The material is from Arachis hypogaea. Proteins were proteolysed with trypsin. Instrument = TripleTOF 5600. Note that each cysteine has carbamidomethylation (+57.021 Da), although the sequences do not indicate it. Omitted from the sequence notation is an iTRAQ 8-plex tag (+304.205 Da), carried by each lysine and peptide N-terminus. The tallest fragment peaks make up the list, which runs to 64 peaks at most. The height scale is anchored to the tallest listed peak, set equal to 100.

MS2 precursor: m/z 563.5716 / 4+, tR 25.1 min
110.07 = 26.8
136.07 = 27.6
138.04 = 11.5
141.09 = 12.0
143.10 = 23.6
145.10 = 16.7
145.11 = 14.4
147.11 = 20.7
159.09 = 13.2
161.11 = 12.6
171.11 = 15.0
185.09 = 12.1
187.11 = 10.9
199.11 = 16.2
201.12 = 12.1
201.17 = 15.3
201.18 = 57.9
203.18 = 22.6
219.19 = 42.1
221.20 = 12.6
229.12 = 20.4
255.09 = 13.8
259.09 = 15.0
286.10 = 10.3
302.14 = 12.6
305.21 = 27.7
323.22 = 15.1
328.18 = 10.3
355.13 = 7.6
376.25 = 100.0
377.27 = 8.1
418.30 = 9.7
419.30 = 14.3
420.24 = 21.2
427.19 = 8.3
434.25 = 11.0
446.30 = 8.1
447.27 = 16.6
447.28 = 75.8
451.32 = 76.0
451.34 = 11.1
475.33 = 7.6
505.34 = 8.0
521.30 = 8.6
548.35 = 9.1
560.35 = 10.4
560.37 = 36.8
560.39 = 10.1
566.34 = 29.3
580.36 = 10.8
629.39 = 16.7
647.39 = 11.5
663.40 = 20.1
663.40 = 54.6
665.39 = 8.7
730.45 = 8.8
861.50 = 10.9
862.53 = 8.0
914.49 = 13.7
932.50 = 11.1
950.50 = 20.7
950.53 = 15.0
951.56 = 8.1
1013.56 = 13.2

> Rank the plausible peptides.
AALSTSDVVELPTPDK
Estimated probability: 99%

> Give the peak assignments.
int(SDV) = 302.14, intact tag = 305.21, int(VVE) = 328.18, b1 = 376.25, a2 = 419.30, b2 = 447.28, y1 = 451.32, b3 = 560.37, y2 = 566.34, b4-H2O = 629.39, y3 = 663.40, b5-H2O = 730.45, y5 = 861.50, b7-H2O = 932.50, b7 = 950.50

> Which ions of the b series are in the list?
b1, b2, b3 and b7.

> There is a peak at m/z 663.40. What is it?
The ion at m/z 663.40 is y3, corresponding to the last 3 residues (PDK), charge 1+.

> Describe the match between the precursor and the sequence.
Calculated m/z 563.5715 implies an error of +0.2 ppm.